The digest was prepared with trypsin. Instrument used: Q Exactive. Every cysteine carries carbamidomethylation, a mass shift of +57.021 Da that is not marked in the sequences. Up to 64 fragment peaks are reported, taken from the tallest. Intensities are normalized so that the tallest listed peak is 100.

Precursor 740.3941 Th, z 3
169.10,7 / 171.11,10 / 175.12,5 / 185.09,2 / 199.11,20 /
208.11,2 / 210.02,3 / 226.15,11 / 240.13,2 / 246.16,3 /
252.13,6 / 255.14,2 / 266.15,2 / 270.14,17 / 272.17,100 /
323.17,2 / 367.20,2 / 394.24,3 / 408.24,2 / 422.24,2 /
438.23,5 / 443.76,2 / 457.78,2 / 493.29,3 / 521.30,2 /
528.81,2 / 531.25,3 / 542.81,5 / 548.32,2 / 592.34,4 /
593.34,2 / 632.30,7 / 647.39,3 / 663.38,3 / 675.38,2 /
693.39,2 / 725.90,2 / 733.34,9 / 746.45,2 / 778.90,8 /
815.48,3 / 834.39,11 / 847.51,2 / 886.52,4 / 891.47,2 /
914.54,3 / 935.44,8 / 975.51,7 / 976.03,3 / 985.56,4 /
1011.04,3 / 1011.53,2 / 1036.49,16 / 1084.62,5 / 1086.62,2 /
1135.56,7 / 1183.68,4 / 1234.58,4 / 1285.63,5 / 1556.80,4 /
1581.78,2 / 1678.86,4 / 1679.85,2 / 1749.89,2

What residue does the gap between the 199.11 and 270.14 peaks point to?
They sit 71.03 apart, and that matches alanine (A) (residue mass 71.04).

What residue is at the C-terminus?
R (arginine).

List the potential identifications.
TPAPAPKPPQVVTTTTTGSDPR
ID confidence: confident
Could also be: none in contention

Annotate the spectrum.
| m/z | ion |
|---|---|
| 169.10 | internal PA |
| 171.11 | a2 |
| 175.12 | y1 |
| 199.11 | b2 |
| 226.15 | internal PK |
| 240.13 | internal APA |
| 252.13 | b3-H2O |
| 255.14 | y2-NH3 |
| 266.15 | internal PAP |
| 270.14 | b3 |
| 272.17 | y2 |
| 323.17 | internal PPQ |
| 367.20 | b4 |
| 394.24 | internal PAPK |
| 422.24 | internal PPQV |
| 438.23 | b5 |
| 493.29 | b10 2+ |
| 531.25 | y5 |
| 542.81 | b11 2+ |
| 592.34 | b12 2+ |
| 632.30 | y6 |
| 647.39 | internal PKPPQV |
| 663.38 | b7 |
| 693.39 | b14 2+ |
| 733.34 | y7 |
| 778.90 | y15 2+ |
| 834.39 | y8 |
| 891.47 | y17 2+ |
| 935.44 | y9 |
| 975.51 | y19 2+ |
| 985.56 | b10 |
| 1011.04 | y20 2+ |
| 1036.49 | y10 |
| 1084.62 | b11 |
| 1135.56 | y11 |
| 1183.68 | b12 |
| 1556.80 | y15 |

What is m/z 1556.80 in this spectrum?
The peak at m/z 1556.80 is y15: the last 15 residues (PPQVVTTTTTGSDPR), charge 1+.

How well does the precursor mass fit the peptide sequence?
Calculated m/z 740.3937 implies an error of +0.5 ppm.

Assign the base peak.
Peak at m/z 272.17, assigned y2: the last 2 residues (PR), charge 1+.